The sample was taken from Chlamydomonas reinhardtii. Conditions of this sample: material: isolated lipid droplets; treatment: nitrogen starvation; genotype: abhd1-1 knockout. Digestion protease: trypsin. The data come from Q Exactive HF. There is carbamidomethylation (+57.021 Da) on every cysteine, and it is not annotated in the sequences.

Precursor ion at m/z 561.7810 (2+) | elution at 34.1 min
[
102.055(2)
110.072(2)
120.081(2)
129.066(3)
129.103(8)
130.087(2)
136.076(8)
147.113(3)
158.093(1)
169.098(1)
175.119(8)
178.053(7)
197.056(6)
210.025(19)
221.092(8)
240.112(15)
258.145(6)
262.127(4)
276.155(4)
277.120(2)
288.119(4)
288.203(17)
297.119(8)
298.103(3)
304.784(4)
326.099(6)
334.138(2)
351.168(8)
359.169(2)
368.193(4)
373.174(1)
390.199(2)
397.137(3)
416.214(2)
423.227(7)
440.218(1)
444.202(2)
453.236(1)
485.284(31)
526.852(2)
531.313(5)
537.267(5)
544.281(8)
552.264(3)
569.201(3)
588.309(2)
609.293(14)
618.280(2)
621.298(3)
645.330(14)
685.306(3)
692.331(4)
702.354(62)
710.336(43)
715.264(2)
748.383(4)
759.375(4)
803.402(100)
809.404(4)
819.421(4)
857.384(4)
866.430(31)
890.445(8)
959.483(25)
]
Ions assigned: 175.119: y(1) +R, 288.203: y(2) +L, 588.309: y(5) +GQD, 645.330: y(6) +G, 702.354: y(7) +G, 803.402: y(8) +T, 959.483: y(10) +GV, 221.092: b(2) +YG, 158.093: y(1)-17, 258.145: int GVT, 136.076: imm. Y
Suggested sequence: YGVTGGGQDLR (prob. 99%)
Elemental formula: C47H75N15O17
Theoretical neutral mass: 1121.5465 Da
Intensity explained: 44%
Bonds covered: 8 of 10
Taxon: Chlamydomonas reinhardtii
Observed mass: 1121.547 Da